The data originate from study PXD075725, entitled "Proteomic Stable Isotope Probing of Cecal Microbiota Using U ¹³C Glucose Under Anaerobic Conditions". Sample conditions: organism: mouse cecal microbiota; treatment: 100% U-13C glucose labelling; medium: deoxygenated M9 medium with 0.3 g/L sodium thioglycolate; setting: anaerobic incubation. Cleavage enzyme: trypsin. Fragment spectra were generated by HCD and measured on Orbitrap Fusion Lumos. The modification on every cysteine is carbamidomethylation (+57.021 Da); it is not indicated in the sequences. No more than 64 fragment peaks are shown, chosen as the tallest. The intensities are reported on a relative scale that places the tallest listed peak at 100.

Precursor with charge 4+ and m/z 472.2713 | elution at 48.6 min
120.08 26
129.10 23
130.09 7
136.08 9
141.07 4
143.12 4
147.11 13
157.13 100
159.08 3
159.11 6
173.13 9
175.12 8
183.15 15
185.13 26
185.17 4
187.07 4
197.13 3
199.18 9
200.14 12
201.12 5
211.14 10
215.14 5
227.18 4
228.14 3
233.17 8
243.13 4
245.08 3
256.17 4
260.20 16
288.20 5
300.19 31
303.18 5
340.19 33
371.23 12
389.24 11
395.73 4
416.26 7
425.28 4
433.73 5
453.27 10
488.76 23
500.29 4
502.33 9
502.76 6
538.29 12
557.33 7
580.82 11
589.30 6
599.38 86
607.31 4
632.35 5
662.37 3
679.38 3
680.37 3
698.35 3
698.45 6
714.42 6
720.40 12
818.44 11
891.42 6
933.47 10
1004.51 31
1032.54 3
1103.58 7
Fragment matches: no ion series assigned
Proposed sequence: unidentified
Neutral mass: 1885.056 Da